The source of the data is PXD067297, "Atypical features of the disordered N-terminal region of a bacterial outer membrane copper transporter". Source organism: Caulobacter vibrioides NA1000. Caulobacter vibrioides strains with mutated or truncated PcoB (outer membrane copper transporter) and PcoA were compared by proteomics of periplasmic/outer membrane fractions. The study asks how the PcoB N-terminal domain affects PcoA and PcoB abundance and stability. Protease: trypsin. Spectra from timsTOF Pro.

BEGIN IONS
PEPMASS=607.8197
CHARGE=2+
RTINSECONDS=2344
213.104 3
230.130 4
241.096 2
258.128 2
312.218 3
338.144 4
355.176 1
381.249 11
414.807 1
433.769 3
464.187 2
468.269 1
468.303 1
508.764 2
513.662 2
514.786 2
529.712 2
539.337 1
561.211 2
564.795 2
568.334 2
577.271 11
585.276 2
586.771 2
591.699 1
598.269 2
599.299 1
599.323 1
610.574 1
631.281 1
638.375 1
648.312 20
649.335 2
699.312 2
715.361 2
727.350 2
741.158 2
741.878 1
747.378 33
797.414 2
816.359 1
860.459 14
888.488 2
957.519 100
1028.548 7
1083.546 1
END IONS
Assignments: 464.19: y3 | 577.27: y4 | 648.31: y5 | 747.38: y6 | 860.46: y7 | 957.52: y8 | 1028.55: y9 | 514.79: y9 2+ | 258.13: b2 | 355.18: b3 | 468.27: b4 | 638.38: b6 | 631.28: y5-NH3 | 230.13: a2 | 599.30: parent-NH3 2+ | 381.25: int(APIV)
Leading candidate: WAPIVALC[+57.0215]ER, probability 99%
Elemental formula: C55H87N15O14S | Intensity explained: 79% | Cleavages seen: 7 of 9 | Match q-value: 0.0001 | Protein: ABC transporter permease protein (CCNA_02403, A0A0H3CC01) | Taxon: Caulobacter vibrioides